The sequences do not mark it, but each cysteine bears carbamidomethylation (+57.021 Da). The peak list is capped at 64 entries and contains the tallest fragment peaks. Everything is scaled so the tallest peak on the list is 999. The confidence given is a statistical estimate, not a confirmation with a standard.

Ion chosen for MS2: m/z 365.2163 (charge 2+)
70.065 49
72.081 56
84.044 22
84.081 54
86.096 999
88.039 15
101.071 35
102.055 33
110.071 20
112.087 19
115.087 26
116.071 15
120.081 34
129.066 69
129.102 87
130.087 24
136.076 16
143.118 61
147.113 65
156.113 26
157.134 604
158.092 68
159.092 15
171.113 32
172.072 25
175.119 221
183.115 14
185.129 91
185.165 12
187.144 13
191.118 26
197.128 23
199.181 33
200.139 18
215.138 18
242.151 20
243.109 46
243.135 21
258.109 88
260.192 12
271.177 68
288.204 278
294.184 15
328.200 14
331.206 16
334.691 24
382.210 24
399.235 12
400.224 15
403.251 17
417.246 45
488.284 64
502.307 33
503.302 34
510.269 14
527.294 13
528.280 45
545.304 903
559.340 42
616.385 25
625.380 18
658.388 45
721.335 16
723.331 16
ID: ALGAELR (very strong, 99%)
Mods: none
Chemical formula: C31H56N10O10
Theoretical neutral mass: 728.4181 Da
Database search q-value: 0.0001
Measured neutral mass: 728.418 Da
Assigned peaks:
ion	m/z
y1	175.119
y2	288.204
y3	417.246
y4	488.284
y5	545.304
y6	658.388
b2	185.129
b3	242.151
y1-NH3	158.092
y2-NH3	271.177
y3-H2O	399.235
y3-NH3	400.224
y5-H2O	527.294
y5-NH3	528.280
a2	157.134
GA-CO internal	101.071
GA internal	129.066
LG-CO internal	143.118
LG internal	171.113
EL-CO internal	215.138
EL internal	243.135
GAE internal	258.109
E-H2O immonium	84.044
L/I immonium	86.096
E immonium	102.055
R-NH3 immonium	112.087

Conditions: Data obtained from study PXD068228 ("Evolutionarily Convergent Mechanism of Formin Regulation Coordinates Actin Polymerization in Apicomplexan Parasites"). This sample is of Toxoplasma gondii ME49 origin. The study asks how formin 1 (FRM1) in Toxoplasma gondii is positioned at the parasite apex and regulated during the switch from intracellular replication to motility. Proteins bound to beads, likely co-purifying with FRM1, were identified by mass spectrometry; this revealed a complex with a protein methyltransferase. Sample details: strain: ME49; extract: in-gel tryptic digest. Peptides were produced with trypsin as the protease. The peptides were measured on Orbitrap Eclipse.